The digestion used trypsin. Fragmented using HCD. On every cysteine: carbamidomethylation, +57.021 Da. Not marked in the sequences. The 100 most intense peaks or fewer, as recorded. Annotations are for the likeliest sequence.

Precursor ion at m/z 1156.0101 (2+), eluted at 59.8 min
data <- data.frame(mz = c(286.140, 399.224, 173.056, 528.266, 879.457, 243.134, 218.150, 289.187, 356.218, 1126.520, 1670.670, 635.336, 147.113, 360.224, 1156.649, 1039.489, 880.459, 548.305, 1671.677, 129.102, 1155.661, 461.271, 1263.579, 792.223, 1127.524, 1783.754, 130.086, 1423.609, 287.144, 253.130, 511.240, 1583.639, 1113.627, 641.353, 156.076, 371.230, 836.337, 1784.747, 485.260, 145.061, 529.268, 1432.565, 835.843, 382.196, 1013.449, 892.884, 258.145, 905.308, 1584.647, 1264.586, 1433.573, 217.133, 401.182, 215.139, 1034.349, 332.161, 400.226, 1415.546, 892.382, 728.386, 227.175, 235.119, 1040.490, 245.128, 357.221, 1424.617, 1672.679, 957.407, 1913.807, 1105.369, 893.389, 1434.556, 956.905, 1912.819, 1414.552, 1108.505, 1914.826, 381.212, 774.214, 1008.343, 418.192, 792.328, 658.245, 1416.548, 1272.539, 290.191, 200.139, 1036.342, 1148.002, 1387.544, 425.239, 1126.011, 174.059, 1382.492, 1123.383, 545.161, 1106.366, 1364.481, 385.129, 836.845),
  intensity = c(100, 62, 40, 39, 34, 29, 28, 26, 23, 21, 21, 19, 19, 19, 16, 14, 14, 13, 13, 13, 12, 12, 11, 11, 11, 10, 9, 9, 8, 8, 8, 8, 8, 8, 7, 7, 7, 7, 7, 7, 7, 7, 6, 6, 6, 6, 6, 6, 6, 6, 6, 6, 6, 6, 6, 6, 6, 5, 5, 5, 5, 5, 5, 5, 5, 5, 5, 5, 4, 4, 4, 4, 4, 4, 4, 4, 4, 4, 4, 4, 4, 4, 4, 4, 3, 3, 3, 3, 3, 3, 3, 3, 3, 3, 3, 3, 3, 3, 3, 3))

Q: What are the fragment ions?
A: y1+ +K 147.113 | y2+ +A 218.150 | y3+ +A 289.187 | y4+ +A 360.224 | y5+ +T 461.271 | y6+ +S 548.305 | y7+ +S 635.336 | y9+ +PF 879.457 | y10+ +C 1039.489 | y11+ +S 1126.520 | y12+ +H 1263.579 | y13+ +C 1423.609 | y14+ +C 1583.639 | y14++ 792.328 | y15+ +S 1670.670 | y15++ 835.843 | y16+ +L 1783.754 | y16++ 892.382 | y17++ +E 956.905 | y18++ +L 1013.449 | b1+ +[+43.0058]-E 173.056 | b2+ +L 286.140 | b3+ +L 399.224 | b4+ +E 528.266 | b5+ +L 641.353 | b6+ +S 728.386 | b10+ 1272.539 | b11+ +C 1432.565 | y1-H2O+ 129.102 | y1-NH3+ 130.086 | y2-H2O+ 200.139 | y10-H2O++ 511.240 | y11-H2O+ 1108.505 | b3-H2O+ 381.212 | b11-H2O+ 1414.552 | a1+ 145.061 | a2+ 258.145 | a3+ 371.230 | LE-CO internal 215.139 | PF-CO internal 217.133 | LL internal 227.175 | LE internal 243.134 | PF internal 245.128 | PFS internal 332.161 | LLE internal 356.218 | CHS internal 385.129 | SCCH internal 545.161 | b1+ isotope 174.059 | b2+ isotope 287.144 | y3+ isotope 290.191 | LLE internal isotope 357.221 | b3+ isotope 400.226 | b4+ isotope 529.268 | y9+ isotope 880.459 | y16++ isotope 892.884 | y16++ 2nd isotope 893.389 | y17++ isotope 957.407 | y10+ isotope 1040.490 | y11+ isotope 1127.524 | y12+ isotope 1264.586 | b11-H2O+ isotope 1415.546 | b11-H2O+ 2nd isotope 1416.548 | y13+ isotope 1424.617 | b11+ isotope 1433.573 | y14+ isotope 1584.647 | y15+ isotope 1671.677 | y15+ 2nd isotope 1672.679 | y16+ isotope 1784.747

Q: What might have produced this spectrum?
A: [+43.0058]-ELLELSCCHSCPFSSTAAAK
Reliability: very strong
Runners-up: none

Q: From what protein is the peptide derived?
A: MMS19 nucleotide excision repair protein homolog (MMS19, Q96T76), residues 740 to 759.

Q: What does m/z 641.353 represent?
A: You are looking at b5+ at m/z 641.353, which corresponds to the first 5 residues (ELLEL), charge 1+.

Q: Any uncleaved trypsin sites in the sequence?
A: No missed sites.